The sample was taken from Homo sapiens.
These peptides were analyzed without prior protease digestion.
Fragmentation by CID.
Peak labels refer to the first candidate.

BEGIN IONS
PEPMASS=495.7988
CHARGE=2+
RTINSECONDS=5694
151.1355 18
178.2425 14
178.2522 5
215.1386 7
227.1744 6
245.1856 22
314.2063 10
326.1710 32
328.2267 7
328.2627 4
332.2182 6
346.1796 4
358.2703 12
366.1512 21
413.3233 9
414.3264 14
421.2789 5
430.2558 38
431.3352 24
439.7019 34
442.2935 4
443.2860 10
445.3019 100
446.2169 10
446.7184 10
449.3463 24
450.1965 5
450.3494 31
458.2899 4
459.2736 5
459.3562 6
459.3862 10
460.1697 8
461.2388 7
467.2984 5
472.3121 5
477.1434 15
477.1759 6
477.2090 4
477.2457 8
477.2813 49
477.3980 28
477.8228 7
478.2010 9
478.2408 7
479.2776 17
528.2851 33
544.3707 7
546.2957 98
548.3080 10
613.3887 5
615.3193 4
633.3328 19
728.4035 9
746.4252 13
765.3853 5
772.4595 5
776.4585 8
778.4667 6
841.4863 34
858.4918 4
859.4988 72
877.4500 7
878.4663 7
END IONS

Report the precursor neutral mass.
A neutral mass of 989.583 Da follows from (m/z − 1.00728) × 2.

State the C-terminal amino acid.
It is leucine or isoleucine (L/I).

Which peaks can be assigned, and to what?
  245.1856 y2 +LL
  358.2703 y3 +L
  445.3019 y4 +S
  544.3707 y5 +V
  776.4585 y7 +MT
  215.1386 b2 +TL
  346.1796 b3 +M
  546.2957 b5 +TV
  633.3328 b6 +S
  859.4988 b8 +LL
  227.1744 y2-18
  528.2851 b5-18
  615.3193 b6-18
  728.4035 b7-18
  841.4863 b8-18
  314.2063 internal SLL

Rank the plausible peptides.
TLMTVSLLL
Estimated probability: 0.99

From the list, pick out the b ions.
b2, b3, b5, b6 and b8.

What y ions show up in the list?
y2, y3, y4, y5 and y7.

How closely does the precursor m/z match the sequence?
The mass error is -0.1 ppm, as the calculated m/z is 495.7988.

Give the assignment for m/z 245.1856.
The peak at m/z 245.1856 is assigned to y2, which represents the last 2 residues (LL), charge 1+.